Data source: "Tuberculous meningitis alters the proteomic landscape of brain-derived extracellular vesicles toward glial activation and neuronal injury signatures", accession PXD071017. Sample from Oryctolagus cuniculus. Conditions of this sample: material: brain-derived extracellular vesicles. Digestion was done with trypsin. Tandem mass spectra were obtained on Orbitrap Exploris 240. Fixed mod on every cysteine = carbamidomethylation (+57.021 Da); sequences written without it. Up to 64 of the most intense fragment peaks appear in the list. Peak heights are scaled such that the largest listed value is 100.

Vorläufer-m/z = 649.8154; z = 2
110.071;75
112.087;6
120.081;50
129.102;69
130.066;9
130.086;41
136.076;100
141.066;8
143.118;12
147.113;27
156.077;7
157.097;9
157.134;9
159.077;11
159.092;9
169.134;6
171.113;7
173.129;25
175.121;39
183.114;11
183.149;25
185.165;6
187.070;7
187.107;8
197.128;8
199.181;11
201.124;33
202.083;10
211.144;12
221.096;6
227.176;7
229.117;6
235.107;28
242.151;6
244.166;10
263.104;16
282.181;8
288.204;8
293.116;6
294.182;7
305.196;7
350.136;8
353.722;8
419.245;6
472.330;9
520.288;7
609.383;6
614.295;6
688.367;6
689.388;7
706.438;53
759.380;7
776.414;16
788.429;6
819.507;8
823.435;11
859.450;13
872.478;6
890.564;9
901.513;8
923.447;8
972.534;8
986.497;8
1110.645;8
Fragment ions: 175.121 (y1 +R) | 288.204 (y2 +L) | 419.245 (y3 +M) | 520.288 (y4 +T) | 776.414 (y6 +QQ) | 923.447 (y7 +M[Oxidation]) | 263.104 (b2 +DF) | 759.380 (y6-17) | 859.450 (y7-64) | 972.534 (y8-64) | 235.107 (a2) | 112.087 (Imm-R-17) | 120.081 (Imm-F)
Interpretation: DFLM[Oxidation]QQTMLR
ID confidence: secure
PTMs: oxidation on M4
Formula: C55H91N15O17S2
Calculated mass: 1297.6159 Da
Matched intensity: 21%
Cleavages seen: 7 of 9
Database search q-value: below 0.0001
Observed mass: 1297.616 Da
Residues the ladder does not order: D1-F2